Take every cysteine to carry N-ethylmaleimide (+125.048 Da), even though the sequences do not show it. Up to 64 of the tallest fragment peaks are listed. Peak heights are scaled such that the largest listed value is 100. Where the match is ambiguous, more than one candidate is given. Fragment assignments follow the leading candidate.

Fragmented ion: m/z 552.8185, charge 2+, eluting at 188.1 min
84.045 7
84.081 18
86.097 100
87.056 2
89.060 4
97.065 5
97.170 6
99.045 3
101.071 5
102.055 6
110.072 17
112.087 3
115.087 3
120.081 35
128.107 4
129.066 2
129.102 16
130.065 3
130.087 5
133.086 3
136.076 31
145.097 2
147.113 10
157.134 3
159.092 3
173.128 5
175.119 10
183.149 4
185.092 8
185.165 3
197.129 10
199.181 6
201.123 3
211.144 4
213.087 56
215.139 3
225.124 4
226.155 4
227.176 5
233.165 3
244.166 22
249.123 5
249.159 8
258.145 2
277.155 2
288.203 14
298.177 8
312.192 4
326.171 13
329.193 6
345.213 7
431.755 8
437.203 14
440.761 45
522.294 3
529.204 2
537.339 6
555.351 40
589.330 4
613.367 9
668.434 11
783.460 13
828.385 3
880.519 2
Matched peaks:
* 147.113 = y1 +K
* 244.166 = y2 +P
* 345.213 = y3 +T
* 555.351 = y5 +PL
* 668.434 = y6 +L
* 783.460 = y7 +D
* 880.519 = y8 +P
* 440.761 = y8²⁺
* 225.124 = b2 +(pyro)-QL
* 437.203 = b4 +PD
* 129.102 = y1-H2O
* 130.087 = y1-NH3
* 226.155 = y2-H2O
* 537.339 = y5-H2O
* 431.755 = y8-H2O²⁺
* 84.045 = a1
* 197.129 = a2
* 183.149 = int(LP-CO)
* 185.092 = int(PD-CO)
* 211.144 = int(LP)
* 213.087 = int(PD)
* 215.139 = int(LT)
* 312.192 = int(PLT)
* 326.171 = int(LPD)
* 84.081 = imm. K-NH3
* 86.097 = imm. L/I
* 101.071 = imm. Q
Proposed peptides:
- (pyro)-QLPDLPLTPK, 0.99
Backbone bonds with an ion: 7 of 9
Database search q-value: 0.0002
From protein: Kinesin-like kinetochore motor protein CENP-meta (cmet, Q9NCG0)
Protein positions: 491-500
Observed mass: 1103.622 Da

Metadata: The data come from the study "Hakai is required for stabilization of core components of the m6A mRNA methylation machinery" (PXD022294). The sample comes from Drosophila melanogaster. Conditions of this sample: strain: S2R+; material: cells; genotype: control knockdown (lacZ dsRNA). The proteins had been digested by trypsin. Measured on Q Exactive Plus (HCD).